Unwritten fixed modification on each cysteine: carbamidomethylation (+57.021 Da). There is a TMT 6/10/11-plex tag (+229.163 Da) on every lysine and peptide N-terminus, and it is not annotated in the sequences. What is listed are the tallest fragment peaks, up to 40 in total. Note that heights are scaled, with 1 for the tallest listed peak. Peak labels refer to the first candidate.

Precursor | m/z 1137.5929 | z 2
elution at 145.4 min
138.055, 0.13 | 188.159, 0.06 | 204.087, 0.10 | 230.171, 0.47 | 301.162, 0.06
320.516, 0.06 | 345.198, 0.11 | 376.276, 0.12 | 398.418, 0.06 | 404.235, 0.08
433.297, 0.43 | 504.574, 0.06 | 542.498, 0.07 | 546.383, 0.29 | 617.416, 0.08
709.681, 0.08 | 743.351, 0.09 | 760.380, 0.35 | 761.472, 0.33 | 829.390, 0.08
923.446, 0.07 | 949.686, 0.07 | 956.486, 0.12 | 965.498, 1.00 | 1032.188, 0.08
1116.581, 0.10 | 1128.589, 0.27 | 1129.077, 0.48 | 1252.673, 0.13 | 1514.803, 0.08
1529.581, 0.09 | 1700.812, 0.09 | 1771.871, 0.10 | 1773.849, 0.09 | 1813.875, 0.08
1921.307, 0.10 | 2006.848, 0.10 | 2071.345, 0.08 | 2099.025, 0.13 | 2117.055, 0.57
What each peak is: 376.276 y(1); 433.297 y(2); 546.383 y(3); 617.416 y(4); 761.472 y(6); 1252.673 y(10); 1514.803 y(12); 965.498 y(16)²⁺; 345.198 b(1); 760.380 b(5); 923.446 b(6); 829.390 b(13)²⁺; 956.486 y(16)-H2O²⁺; 743.351 b(5)-NH3; 404.235 a(2); 1128.589 p-H2O²⁺; 1129.077 p-NH3²⁺; 301.162 internal SGR; 230.171 tag ion
Best candidate: DSGRDYVSQFEGSALGK, 0.99
Modified residues: only the fixed ones | Theoretical neutral mass: 2273.1694 Da | Precursor error: +0.8 ppm | Cleavages seen: 9 of 16 | Source protein: Apolipoprotein A-I (APOA1, P02647) | Location: 48-64 | Protein's organism: Homo sapiens | Observed mass: 2273.171 Da

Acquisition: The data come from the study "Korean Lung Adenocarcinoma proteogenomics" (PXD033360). Sampled organism(s): Homo sapiens. Digestion enzyme: trypsin. Spectra from Q Exactive, fragmentation method HCD.